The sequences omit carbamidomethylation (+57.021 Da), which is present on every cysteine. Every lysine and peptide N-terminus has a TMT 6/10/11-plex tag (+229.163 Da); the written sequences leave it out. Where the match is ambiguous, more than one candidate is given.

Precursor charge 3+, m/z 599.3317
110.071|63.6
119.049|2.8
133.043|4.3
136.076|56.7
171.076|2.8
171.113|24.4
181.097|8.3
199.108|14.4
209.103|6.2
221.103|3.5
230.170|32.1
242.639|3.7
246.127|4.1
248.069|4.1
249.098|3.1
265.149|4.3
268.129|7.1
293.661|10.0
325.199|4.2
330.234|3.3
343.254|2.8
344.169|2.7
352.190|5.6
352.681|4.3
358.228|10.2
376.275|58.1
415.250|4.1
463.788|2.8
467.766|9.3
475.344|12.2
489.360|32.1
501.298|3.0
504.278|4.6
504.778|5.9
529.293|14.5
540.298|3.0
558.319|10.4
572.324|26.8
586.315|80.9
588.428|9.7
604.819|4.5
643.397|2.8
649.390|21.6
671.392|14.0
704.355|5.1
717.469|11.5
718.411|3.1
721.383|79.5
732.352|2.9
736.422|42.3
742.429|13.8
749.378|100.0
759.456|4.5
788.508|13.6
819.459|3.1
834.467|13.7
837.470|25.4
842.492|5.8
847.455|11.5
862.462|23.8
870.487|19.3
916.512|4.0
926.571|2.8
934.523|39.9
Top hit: QGNGYIPTSCLK
Conf.: 0.99
Mods: only the fixed ones; Molecular formula: C73[13C]8H132N18[15N]2O23S; Theoretical neutral mass: 1794.9704 Da; Cleavages seen: 11 of 11; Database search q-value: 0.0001; Precursor neutral mass: 1794.973 Da; Residues the ladder does not order: none
Annotated peaks:
110.071|63.6 = unknown
119.049|2.8 = unknown
133.043|4.3 = immonium C(cam)
136.076|56.7 = immonium Y
171.076|2.8 = unknown
171.113|24.4 = int PT-CO
181.097|8.3 = int PT-H2O
199.108|14.4 = int PT
209.103|6.2 = unknown
221.103|3.5 = unknown
230.170|32.1 = whole tag
242.639|3.7 = unknown
246.127|4.1 = unknown
248.069|4.1 = int SC
249.098|3.1 = unknown
265.149|4.3 = unknown
268.129|7.1 = unknown
293.661|10.0 = unknown
325.199|4.2 = y3++
330.234|3.3 = a1+
343.254|2.8 = unknown
344.169|2.7 = unknown
352.190|5.6 = unknown
352.681|4.3 = unknown
358.228|10.2 = b1+
376.275|58.1 = y1+
415.250|4.1 = b2+
463.788|2.8 = unknown
467.766|9.3 = y6++
475.344|12.2 = unknown
489.360|32.1 = y2+
501.298|3.0 = a3+
504.278|4.6 = unknown
504.778|5.9 = unknown
529.293|14.5 = b3+
540.298|3.0 = unknown
558.319|10.4 = a4+
572.324|26.8 = unknown
586.315|80.9 = b4+
588.428|9.7 = unknown
604.819|4.5 = unknown
643.397|2.8 = unknown
649.390|21.6 = y3+
671.392|14.0 = unknown
704.355|5.1 = unknown
717.469|11.5 = unknown
718.411|3.1 = y4-H2O+
721.383|79.5 = a5+
732.352|2.9 = b5-NH3+
736.422|42.3 = y4+
742.429|13.8 = unknown
749.378|100.0 = b5+
759.456|4.5 = unknown
788.508|13.6 = unknown
819.459|3.1 = y5-H2O+
834.467|13.7 = a6+
837.470|25.4 = y5+
842.492|5.8 = unknown
847.455|11.5 = unknown
862.462|23.8 = b6+
870.487|19.3 = unknown
916.512|4.0 = y6-H2O+
926.571|2.8 = unknown
934.523|39.9 = y6+

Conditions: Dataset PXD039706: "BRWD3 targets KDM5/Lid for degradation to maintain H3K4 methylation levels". organism=Drosophila melanogaster. Sample conditions: material: embryos; time: 18-24 h after egg laying; extract: anti-HA immunoprecipitation; mixed conditions: BRWD3-HA IP and Oregon-R control IP, 3 replicates each. The proteins were cleaved with trypsin. Instrument: Orbitrap Fusion, HCD.